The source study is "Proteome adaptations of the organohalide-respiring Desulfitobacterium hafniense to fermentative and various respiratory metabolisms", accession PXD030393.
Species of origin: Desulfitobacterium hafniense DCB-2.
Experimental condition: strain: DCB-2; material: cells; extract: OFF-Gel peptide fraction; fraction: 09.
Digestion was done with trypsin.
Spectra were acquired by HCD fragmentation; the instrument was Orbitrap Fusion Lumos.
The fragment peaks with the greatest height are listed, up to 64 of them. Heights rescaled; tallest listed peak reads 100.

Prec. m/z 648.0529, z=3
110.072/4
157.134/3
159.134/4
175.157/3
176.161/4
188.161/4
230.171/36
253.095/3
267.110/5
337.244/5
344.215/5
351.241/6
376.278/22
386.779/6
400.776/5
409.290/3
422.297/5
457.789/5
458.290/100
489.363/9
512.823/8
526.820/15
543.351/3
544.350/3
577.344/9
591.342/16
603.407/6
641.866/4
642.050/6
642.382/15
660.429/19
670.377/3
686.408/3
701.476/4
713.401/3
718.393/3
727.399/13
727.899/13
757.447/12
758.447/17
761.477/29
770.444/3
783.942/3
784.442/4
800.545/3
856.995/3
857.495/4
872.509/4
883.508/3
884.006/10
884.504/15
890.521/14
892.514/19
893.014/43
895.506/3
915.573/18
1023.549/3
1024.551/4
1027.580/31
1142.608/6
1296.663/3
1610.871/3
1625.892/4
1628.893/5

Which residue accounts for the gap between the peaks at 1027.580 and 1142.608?
A difference of 115.028 is observed; it matches aspartate (D), residue mass 115.027.

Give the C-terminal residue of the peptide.
K, that is, lysine.

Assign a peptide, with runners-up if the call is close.
(+229.16)-NK(+229.16)VDHETGNIK(+229.16) (0.99)

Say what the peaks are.
y1 (376.278); y2 (489.363); y3 (603.407); y4 (660.429); y5 (761.477); y6 (890.521); y7 (1027.580); y8 (1142.608); b1 (344.215); b2 (701.476); b2^2+ (351.241); b3 (800.545); b3^2+ (400.776); b4 (915.573); b4^2+ (458.290); b5^2+ (526.820); b6^2+ (591.342); b7^2+ (641.866); b8^2+ (670.377); b9^2+ (727.399); b10^2+ (783.942); y6-18 (872.509); b9-18^2+ (718.393); parent-18^3+ (642.050); parent-17^3+ (642.382); internal DH (253.095); internal HE (267.110); imm. H (110.072); cleaved tag (230.171); b9^2+ isotope (727.899); b10^2+ isotope (784.442)

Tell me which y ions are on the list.
y1, y2, y3, y4, y5, y6, y7 and y8.

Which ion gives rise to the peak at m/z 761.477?
The ion at m/z 761.477 is y5, corresponding to the last 5 residues (TGNIK), charge 1+.

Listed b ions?
b1, b2, b3, b4, b5, b6, b7, b8, b9 and b10.